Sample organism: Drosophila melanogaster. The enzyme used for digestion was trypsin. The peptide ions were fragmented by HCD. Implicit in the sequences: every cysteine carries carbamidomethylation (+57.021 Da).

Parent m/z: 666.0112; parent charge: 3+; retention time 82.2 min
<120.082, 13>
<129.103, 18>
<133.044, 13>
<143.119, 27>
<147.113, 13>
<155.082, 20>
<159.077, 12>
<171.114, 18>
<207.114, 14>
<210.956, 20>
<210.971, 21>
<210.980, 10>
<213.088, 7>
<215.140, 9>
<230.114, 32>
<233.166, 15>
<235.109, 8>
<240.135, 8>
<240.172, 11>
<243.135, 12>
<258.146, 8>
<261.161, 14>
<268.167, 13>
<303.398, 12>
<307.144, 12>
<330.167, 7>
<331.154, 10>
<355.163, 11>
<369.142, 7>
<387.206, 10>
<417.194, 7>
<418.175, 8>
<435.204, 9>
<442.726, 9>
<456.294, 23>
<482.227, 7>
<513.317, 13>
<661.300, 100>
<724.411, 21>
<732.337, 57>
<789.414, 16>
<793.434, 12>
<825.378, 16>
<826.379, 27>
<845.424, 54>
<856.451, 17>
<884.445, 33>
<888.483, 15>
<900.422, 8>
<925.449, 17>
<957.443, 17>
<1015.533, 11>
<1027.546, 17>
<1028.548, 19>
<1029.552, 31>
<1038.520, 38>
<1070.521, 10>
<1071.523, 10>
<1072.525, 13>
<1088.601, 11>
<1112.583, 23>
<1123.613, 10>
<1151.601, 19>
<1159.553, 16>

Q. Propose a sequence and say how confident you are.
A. {"SRLVGPNCPGIIAPEQCK": "99%"}

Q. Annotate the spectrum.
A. y1 at 147.11 | y2 at 307.14 | y3 at 435.20 | y5 at 661.30 | y5(2+) at 331.15 | y6 at 732.34 | y7 at 845.42 | y9 at 1015.53 | y10 at 1112.58 | b4 at 456.29 | b5 at 513.32 | b7 at 724.41 | b8 at 884.45 | b8(2+) at 442.73 | b10 at 1038.52 | b11 at 1151.60 | y1-18 at 129.10 | y3-18 at 417.19 | y3-17 at 418.18 | a8 at 856.45 | a11 at 1123.61 | int(GI-28) at 143.12 | int(GP) at 155.08 | int(GI) at 171.11 | int(PGI) at 268.17 | int(PEQ) at 355.16 | imm C(cam) at 133.04

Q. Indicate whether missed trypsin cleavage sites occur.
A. 1, namely after R2.

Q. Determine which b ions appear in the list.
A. b4, b5, b7, b8, b10 and b11.

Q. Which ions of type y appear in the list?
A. y1, y2, y3, y5, y6, y7, y9 and y10.

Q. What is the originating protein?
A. Succinate--CoA ligase [ADP/GDP-forming] subunit alpha, mitochondrial (Scsalpha1, Q94522), residues 147 to 164.